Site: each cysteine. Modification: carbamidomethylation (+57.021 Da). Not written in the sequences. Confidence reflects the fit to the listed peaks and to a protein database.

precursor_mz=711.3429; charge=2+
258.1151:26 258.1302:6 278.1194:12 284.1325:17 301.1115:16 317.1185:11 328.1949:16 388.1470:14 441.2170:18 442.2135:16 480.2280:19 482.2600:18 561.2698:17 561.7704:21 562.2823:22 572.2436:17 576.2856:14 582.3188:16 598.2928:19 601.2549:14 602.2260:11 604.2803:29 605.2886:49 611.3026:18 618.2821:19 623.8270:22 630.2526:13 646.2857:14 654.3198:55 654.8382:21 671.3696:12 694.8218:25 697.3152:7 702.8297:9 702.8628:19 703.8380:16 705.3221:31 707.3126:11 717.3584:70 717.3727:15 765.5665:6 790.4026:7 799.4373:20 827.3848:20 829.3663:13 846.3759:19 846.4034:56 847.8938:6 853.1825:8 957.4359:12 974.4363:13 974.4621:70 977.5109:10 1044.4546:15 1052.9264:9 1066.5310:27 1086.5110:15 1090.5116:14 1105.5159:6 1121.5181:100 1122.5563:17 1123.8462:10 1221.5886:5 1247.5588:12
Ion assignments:
- y3 +HER, 441.2170
- y4 +Y, 604.2803
- y5 +I, 717.3727
- y6 +E, 846.4034
- y7 +Q, 974.4621
- y8 +F, 1121.5181
- y8++, 561.2698
- y10++ +SV, 654.3198
- b6, 705.3221
- b10, 1247.5588
- y6-NH3, 829.3663
- y7-NH3, 957.4359
- precursor-NH3++, 702.8297
- y8++ isotope, 561.7704
Proposed peptide: NSVFQEIYHER
Assignment confidence: 0.99
Formula: C63H92N18O20; Calculated mass: 1420.6735 Da; Bond coverage: 8 of 10; Protein's organism: Mus musculus

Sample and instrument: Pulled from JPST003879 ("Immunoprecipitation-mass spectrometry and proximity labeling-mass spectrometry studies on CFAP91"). Source species: Mus musculus. Peptides were produced with trypsin as the protease.